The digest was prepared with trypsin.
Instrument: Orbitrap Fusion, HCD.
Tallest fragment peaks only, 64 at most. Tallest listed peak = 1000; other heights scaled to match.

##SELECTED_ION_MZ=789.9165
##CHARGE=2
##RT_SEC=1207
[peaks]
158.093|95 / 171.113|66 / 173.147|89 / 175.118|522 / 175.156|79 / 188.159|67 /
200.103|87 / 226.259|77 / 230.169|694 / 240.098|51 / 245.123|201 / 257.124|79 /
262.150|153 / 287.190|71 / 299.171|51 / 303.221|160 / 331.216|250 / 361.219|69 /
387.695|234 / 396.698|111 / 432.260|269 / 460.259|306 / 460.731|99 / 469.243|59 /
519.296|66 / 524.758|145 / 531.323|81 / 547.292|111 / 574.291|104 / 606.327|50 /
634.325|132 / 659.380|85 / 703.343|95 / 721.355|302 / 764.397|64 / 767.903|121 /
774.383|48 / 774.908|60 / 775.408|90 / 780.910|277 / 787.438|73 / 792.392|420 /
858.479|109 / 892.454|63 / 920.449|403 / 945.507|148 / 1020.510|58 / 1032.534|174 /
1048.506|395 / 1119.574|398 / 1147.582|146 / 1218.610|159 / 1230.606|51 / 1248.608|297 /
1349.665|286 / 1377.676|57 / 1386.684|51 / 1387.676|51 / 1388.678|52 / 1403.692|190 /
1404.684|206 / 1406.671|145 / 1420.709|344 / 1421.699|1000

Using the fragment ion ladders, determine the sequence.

The precursor sits at m/z 789.9165 with charge 2+, so the neutral mass is 1577.818 Da.

y ions, from the C-terminus, starting at water plus a proton (19.018):
y1 175.118: +156.100 = R
y2 262.150: +87.032 = S
y3 361.219: +99.069 = V
y4 432.260: +71.041 = A
y5 531.323: +99.063 = V
y6 659.380: +128.057 = Q
y7 787.438: +128.058 = Q
y8 858.479: +71.041 = A
y9 945.507: +87.028 = S
y10 1032.534: +87.027 = S
y11 1119.574: +87.040 = S
y12 1248.608: +129.034 = E
MH+ exceeds the last y ion by 330.22, corresponding to T with the terminal +229.16

b ladder as read from the N-terminus, with a proton (1.007) as the base:
b1 331.216: +330.209 = T with the terminal +229.16
b2 460.259: +129.043 = E
b3 547.292: +87.033 = S
b4 634.325: +87.033 = S
b5 721.355: +87.030 = S
b6 792.392: +71.037 = A
b7 920.449: +128.057 = Q
b8 1048.506: +128.057 = Q
b9 1147.582: +99.076 = V
b10 1218.610: +71.028 = A
From the end of the b ladder to the whole peptide (MH+, less water): 342.21 = an open gap

The match is [TMT6plex]-TESSSAQQVAVSR (calculated mass 1577.821 Da).

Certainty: 99%
Annotated peaks: 158.093 y1-NH3; 171.113 int VA; 175.118 y1; 200.103 int AQ; 230.169 cleaved tag; 245.123 y2-NH3; 257.124 int QQ; 262.150 y2; 299.171 int QVA; 303.221 a1; 331.216 b1; 361.219 y3; 432.260 y4; 460.259 b2; 519.296 a3; 531.323 y5; 547.292 b3; 606.327 a4; 634.325 b4; 659.380 y6; 703.343 b5-H2O; 721.355 b5; 764.397 a6; 774.383 b6-H2O; 780.910 precursor-H2O++; 787.438 y7; 792.392 b6; 858.479 y8; 892.454 a7; 920.449 b7; 945.507 y9; 1020.510 a8; 1032.534 y10; 1048.506 b8; 1119.574 y11; 1147.582 b9; 1218.610 b10; 1230.606 y12-H2O; 1248.608 y12; 1387.676 b12-NH3; 1388.678 b12-NH3 iso1